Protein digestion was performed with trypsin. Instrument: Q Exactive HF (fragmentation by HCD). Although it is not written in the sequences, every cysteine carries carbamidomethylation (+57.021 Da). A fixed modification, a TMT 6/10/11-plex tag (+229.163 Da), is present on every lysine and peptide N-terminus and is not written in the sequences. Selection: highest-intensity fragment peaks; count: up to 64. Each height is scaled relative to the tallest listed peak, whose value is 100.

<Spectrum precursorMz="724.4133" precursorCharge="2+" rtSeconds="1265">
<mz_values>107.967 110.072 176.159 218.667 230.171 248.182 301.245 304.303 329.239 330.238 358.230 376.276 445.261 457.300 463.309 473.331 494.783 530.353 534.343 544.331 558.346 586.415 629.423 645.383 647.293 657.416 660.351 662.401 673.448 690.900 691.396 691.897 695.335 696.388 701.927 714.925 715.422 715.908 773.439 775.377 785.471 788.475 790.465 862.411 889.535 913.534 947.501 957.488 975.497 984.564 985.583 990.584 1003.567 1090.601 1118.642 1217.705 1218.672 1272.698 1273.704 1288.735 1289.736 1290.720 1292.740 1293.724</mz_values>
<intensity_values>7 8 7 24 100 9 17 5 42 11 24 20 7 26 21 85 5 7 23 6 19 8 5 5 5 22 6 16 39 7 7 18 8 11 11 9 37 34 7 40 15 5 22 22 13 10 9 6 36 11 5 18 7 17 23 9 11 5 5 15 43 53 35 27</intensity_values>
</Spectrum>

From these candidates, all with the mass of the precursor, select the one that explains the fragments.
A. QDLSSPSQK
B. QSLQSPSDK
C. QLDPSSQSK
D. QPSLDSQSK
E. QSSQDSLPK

The answer is QSSQDSLPK, option E. Per candidate, the matched b and y ions number 3 for A, 7 for B, 4 for C, 4 for D and 13 for E.

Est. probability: 99%
Ion assignments: cleaved tag (230.171), a1 (330.238), b1 (358.230), y1 (376.276), b2 (445.261), y2 (473.331), y3 (586.415), b4 (660.351), y4 (673.448), precursor-NH3++ (715.908), b5 (775.377), y5 (788.475), b6 (862.411), a7 (947.501), b7-H2O (957.488), b7 (975.497), y7 (1003.567), y8 (1090.601)
Likely interfering peptide: VQTVQQASK/2 at m/z 723.94, with b2 (457.300), y2 (463.309), y3 (534.343), b3 (558.346), b4 (657.416), y4 (662.401), b5 (785.471), y5 (790.465), y6 (889.535), b6 (913.534), b7 (984.564), y7 (990.584), y8 (1118.642)